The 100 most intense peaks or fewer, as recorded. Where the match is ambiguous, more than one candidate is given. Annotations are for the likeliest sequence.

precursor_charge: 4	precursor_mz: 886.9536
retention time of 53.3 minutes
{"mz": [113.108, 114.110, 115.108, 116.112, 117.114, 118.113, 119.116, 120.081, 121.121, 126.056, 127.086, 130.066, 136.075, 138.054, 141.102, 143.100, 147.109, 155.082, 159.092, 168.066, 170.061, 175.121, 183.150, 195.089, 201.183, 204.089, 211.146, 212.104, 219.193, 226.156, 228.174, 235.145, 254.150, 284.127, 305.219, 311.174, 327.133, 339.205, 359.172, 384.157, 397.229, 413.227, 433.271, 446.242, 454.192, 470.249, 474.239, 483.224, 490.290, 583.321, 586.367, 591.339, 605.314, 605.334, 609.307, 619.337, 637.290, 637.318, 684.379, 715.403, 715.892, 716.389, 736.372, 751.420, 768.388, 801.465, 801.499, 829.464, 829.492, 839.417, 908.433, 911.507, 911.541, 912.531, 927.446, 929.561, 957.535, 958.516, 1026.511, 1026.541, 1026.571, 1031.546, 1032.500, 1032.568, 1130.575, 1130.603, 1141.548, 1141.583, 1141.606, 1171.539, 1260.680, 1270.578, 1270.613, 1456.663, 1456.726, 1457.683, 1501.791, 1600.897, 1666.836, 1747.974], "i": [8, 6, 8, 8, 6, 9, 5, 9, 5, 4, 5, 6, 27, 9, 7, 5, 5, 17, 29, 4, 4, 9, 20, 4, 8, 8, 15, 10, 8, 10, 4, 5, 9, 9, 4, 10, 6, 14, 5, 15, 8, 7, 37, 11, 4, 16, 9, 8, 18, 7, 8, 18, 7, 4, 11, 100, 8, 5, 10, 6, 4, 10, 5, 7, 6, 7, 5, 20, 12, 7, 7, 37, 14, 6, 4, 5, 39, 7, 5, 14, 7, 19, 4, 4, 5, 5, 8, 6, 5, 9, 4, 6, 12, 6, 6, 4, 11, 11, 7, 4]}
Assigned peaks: 113.108 tag reporter | 114.110 tag reporter | 115.108 tag reporter | 116.112 tag reporter | 117.114 tag reporter | 118.113 tag reporter | 119.116 tag reporter | 121.121 tag reporter | 127.086 int PG-CO | 136.075 imm Y | 155.082 int PG | 159.092 imm W | 175.121 y1 | 183.150 int PL-CO | 195.089 int GH | 211.146 int PL | 254.150 int PGV | 284.127 int GEP | 311.174 int PGVG | 327.133 int YY | 339.205 int PLQ | 384.157 int GYY | 413.227 y3 | 433.271 b1 | 470.249 y4 | 474.239 int PGVGY | 483.224 int VGYY | 490.290 b2 | 583.321 y5 | 591.339 a3 | 619.337 b3 | 684.379 y6 | 716.389 b4 | 829.464 b5 | 911.507 y9 | 957.535 b6 | 1026.541 y10 | 1141.548 y11 | 1270.613 y12 | 1456.663 y13 | 1666.836 y15
Peptide matches:
1. [iTRAQ8plex]-QGEPLQPGVGYYVWPLWEDN[Deamidated]GGLTLGHTR: confident
Modifications: an iTRAQ 8-plex tag on the N-terminus and deamidation on N20 | Chemical formula: C156[13C]7H238N41[15N]O47 | Monoisotopic mass: 3543.7730 Da | Intensity explained: 61% | Bonds covered: 17 of 28 | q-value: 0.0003 | Observed mass: 3543.785 Da | Order not shown by the fragments: P7-W14, P15-L16, G21-L23, H27-T28

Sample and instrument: Material from Arachis hypogaea was analysed. Experimental condition: run type: fraction series; material: shell; extract: high-pH reversed-phase peptide fraction; itraq channels: mixed treatment conditions. Digestion: trypsin. Data were collected on TripleTOF 5600.